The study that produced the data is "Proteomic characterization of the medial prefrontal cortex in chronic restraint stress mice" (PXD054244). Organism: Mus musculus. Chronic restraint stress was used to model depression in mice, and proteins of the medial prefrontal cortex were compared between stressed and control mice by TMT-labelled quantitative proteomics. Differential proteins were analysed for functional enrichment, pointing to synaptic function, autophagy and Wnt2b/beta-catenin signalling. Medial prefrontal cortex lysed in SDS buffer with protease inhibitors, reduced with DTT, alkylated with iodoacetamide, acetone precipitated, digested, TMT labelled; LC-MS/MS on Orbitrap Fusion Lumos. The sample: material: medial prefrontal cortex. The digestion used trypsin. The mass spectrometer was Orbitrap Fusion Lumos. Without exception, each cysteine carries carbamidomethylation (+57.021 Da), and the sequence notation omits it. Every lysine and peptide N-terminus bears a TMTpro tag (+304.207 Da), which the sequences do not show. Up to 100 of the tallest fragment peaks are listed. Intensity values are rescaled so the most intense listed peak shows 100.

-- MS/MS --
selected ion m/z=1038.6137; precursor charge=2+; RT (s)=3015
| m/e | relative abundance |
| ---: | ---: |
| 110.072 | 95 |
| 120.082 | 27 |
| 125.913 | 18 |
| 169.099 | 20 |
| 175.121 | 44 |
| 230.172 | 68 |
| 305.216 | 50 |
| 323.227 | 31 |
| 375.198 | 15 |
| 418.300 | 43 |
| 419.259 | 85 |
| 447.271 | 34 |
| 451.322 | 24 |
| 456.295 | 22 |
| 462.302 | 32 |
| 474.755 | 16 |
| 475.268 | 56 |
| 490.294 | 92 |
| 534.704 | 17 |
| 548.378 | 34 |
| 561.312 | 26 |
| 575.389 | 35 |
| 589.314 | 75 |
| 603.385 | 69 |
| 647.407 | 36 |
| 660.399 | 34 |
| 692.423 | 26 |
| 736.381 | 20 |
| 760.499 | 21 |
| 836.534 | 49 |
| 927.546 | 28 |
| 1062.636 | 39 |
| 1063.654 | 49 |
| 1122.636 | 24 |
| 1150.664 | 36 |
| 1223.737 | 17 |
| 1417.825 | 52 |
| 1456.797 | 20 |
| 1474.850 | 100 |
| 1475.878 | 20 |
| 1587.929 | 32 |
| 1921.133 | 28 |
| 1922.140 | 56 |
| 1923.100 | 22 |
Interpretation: NALGPGLSPELGPLPALR, probability 99%
Precursor mass error: +3.1 ppm | Matched intensity: 35% | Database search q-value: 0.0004 | From protein: Leucine-rich repeat-containing protein 47 (Lrrc47, Q505F5) | Residues: 87-104
Fragment matches:
ion	m/z
y1	175.121
cleaved tag	305.216
b1	419.259
y4	456.295
a2	462.302
b2	490.294
a3	575.389
b3	603.385
b4	660.399
y8	836.534
b7	927.546
y10	1062.636
y15-17	1456.797